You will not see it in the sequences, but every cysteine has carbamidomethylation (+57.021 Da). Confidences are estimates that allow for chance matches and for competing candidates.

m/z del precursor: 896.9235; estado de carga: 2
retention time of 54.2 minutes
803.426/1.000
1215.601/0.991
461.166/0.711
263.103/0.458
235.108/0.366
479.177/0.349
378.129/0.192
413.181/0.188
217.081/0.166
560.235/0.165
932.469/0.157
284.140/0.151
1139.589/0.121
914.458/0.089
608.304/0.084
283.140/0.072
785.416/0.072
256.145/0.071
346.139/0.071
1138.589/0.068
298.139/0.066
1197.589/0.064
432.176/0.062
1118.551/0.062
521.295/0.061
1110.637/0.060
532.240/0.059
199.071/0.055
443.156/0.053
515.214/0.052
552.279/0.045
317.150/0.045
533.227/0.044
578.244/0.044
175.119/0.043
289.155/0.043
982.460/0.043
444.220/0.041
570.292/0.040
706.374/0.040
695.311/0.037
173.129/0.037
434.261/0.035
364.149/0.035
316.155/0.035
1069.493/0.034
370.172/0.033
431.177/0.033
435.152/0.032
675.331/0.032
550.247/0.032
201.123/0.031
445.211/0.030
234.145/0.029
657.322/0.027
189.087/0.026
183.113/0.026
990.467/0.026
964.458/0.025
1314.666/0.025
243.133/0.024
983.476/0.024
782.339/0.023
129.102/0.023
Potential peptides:
1. DFDTVPWEPGQSSLSK (99%)
Elemental formula: C80H117N19O28
Monoisotopic mass: 1791.8315 Da
Matched intensity: 84%
Bond coverage: 11 of 15
Source protein: Acyl-ACP desaturase (FRAAL0670, Q0RSW0)
Protein positions: 44-59
Taxon: Frankia alni
Measured neutral mass: 1791.832 Da
Order taken from the database: D1-F2, G10-Q11, S13-L14, S15-K16
Peak annotations:
803.426/1.000 [y8]
1215.601/0.991 [y11]
461.166/0.711 [b4-H2O]
263.103/0.458 [b2]
235.108/0.366 [a2]
479.177/0.349 [b4]
378.129/0.192 [b3]
413.181/0.188 [internal PWE]
217.081/0.166 [internal DT]
560.235/0.165 [b5-H2O]
932.469/0.157 [y9]
284.140/0.151 [internal PW]
1139.589/0.121 [?]
914.458/0.089 [y9-H2O]
608.304/0.084 [y11(2+)]
283.140/0.072 [internal PGQ]
785.416/0.072 [y8-H2O]
256.145/0.071 [internal PW-CO]
346.139/0.071 [internal FDT-H2O]
1138.589/0.068 [?]
298.139/0.066 [?]
1197.589/0.064 [y11-H2O]
432.176/0.062 [?]
1118.551/0.062 [y10]
521.295/0.061 [y5]
1110.637/0.060 [?]
532.240/0.059 [?]
199.071/0.055 [internal DT-H2O]
443.156/0.053 [?]
515.214/0.052 [?]
552.279/0.045 [?]
317.150/0.045 [?]
533.227/0.044 [?]
578.244/0.044 [b5]
175.119/0.043 [?]
289.155/0.043 [?]
982.460/0.043 [?]
444.220/0.041 [?]
570.292/0.040 [internal PGQSSL]
706.374/0.040 [y7]
695.311/0.037 [internal PWEPGQ]
173.129/0.037 [internal TV-CO]
434.261/0.035 [y4]
364.149/0.035 [internal FDT]
316.155/0.035 [?]
1069.493/0.034 [?]
370.172/0.033 [internal PGQS]
431.177/0.033 [?]
435.152/0.032 [?]
675.331/0.032 [?]
550.247/0.032 [a5]
201.123/0.031 [internal TV]
445.211/0.030 [?]
234.145/0.029 [y2]
657.322/0.027 [?]
189.087/0.026 [internal DT-CO]
183.113/0.026 [internal TV-H2O]
990.467/0.026 [?]
964.458/0.025 [?]
1314.666/0.025 [y12]
243.133/0.024 [?]
983.476/0.024 [?]
782.339/0.023 [?]
129.102/0.023 [y1-H2O]

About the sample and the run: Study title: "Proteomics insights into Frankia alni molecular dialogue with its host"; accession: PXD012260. The sample under study is from Frankia alni ACN14a. Sample details: strain: ACN14a. Digestion of the proteins employed trypsin. What were the spectra measured on? Q Exactive.